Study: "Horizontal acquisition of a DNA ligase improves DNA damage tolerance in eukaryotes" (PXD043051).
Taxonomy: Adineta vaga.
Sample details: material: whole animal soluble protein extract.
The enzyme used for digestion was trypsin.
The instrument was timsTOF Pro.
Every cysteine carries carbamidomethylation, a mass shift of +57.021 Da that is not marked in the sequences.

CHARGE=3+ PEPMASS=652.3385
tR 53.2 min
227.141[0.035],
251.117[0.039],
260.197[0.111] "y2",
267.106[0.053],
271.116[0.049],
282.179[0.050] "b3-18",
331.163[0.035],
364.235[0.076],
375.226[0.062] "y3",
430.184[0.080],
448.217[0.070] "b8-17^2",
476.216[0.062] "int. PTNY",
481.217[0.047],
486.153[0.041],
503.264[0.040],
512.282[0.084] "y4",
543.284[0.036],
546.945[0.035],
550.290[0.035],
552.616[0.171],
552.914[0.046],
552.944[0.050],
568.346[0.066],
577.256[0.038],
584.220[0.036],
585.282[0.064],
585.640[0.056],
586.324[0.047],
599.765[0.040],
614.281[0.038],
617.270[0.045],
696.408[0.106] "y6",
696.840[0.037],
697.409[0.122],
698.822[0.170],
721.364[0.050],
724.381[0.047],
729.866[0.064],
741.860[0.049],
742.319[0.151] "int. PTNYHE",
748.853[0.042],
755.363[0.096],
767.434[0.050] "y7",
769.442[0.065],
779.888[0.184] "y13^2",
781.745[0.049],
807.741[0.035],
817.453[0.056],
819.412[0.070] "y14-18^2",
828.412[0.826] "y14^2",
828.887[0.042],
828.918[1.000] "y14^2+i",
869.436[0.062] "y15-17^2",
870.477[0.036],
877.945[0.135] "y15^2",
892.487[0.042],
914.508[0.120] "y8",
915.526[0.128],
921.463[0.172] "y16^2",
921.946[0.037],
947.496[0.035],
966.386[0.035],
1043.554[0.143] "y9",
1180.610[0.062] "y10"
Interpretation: LSVPTNYHEFALAHDIK
Confidence: tentative
Other candidates: LSVPTNYHEFALAHDLK (tentative)
Measured neutral mass: 1953.994 Da